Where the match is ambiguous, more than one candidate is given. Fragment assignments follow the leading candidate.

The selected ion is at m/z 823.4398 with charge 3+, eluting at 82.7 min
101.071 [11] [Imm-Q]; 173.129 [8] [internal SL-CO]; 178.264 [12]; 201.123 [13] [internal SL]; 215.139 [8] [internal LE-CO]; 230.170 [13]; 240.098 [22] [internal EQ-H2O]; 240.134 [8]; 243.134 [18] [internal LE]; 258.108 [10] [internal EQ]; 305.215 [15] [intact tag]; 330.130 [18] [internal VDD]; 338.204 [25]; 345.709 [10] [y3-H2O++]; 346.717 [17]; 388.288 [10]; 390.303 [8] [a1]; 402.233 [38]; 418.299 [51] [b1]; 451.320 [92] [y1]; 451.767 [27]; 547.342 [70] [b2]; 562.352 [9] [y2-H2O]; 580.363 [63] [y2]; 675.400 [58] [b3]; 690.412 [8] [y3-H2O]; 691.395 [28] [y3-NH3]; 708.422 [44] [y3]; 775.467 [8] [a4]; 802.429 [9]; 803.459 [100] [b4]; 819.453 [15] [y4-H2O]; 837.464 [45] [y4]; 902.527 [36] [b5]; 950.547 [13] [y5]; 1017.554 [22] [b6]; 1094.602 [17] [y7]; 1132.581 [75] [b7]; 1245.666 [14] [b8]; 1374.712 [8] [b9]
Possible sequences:
* (tmtpro)-LEQQVDDLEGSLEQEK(tmtpro) 99%
PTMs: a TMTpro tag on the N-terminus and a TMTpro tag on K16
Share of listed intensity explained: 85%
Bonds covered: 14 of 15
Measured neutral mass: 2467.298 Da

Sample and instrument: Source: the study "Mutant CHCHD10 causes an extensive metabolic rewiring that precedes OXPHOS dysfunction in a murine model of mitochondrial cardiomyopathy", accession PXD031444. Species of origin: Mus musculus. Sample conditions: material: heart. Cleaved with trypsin. The instrument was Orbitrap Fusion Lumos, and the fragmentation method was HCD.